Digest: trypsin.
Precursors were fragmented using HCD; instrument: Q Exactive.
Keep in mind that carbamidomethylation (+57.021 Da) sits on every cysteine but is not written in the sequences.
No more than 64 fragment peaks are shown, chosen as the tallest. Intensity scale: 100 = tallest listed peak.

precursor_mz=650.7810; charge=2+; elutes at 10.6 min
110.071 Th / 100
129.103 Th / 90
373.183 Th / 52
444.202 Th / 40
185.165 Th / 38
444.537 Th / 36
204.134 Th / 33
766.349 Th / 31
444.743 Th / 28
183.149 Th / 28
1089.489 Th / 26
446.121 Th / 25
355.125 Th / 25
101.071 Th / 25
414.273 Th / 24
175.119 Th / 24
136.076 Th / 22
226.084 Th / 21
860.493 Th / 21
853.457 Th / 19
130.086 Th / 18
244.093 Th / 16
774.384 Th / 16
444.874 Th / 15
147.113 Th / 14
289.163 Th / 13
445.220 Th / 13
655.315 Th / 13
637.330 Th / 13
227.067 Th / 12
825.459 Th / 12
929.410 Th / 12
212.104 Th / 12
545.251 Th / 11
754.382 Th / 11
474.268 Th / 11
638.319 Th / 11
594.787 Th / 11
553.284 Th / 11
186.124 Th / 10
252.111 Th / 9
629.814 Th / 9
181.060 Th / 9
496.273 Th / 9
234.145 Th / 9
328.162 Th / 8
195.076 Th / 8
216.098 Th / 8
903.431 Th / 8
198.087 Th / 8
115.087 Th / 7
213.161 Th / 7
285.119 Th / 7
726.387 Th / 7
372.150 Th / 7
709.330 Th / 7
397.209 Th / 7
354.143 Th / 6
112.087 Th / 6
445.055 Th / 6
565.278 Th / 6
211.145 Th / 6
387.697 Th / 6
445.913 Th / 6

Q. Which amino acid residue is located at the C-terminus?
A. R, arginine.

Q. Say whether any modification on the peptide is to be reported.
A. No modifications to list.

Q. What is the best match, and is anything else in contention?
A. QDQYGGSFENR 99%

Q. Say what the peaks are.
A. {"y7": 766.349, "b3-NH3": 355.125, "a1": 101.071, "y1": 175.119, "Y immonium": 136.076, "b2-H2O": 226.084, "b2": 244.093, "y2": 289.163, "b2-NH3": 227.067, "y8": 929.410, "a2": 216.098, "b3": 372.150, "y6": 709.330, "b3-H2O": 354.143, "R-NH3 immonium": 112.087, "y4": 565.278}

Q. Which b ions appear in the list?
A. b2 and b3.

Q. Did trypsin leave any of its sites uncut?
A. No missed cleavages.